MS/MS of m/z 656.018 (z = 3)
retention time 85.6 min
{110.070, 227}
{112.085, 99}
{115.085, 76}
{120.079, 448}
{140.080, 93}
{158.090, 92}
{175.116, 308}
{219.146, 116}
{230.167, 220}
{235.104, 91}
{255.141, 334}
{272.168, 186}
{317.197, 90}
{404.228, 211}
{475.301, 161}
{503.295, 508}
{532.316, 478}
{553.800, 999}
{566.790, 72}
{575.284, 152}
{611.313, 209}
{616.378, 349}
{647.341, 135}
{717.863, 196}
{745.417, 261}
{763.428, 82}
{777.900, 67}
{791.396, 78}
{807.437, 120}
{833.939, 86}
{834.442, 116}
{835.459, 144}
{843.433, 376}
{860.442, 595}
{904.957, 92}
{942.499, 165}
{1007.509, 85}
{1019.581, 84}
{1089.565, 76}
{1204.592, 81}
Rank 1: (tmt)-SSVLEN(deam)FVGRDFLPR
Conf.: very high, 99%
Modified residues: a TMT 6/10/11-plex tag on the N-terminus and deamidation on N6; Backbone bonds with an ion: 12 of 14; Order taken from the database: V8-R10
Fragment matches:
175.116 → y1
272.168 → y2
532.316 → y4
647.341 → y5
553.800 → y9(2+)
611.313 → y10(2+)
317.197 → b1
404.228 → b2
503.295 → b3
616.378 → b4
745.417 → b5
860.442 → b6
1007.509 → b7
717.863 → b11(2+)
791.396 → b12(2+)
158.090 → y1-17
255.141 → y2-17
942.499 → y8-17
1204.592 → y10-17
475.301 → a3
112.085 → imm. R-17
120.079 → imm. F
230.167 → whole tag

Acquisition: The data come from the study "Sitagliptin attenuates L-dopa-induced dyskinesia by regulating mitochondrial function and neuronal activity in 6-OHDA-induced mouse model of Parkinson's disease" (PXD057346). Organism: Mus musculus. Sample details: run type: fraction series; material: striatum; mixed conditions: vehicle + L-dopa and sitagliptin + L-dopa; fraction: fraction 09. For digestion, trypsin was used. The fragmentation method was HCD, and the measurements were made on Orbitrap Exploris 240.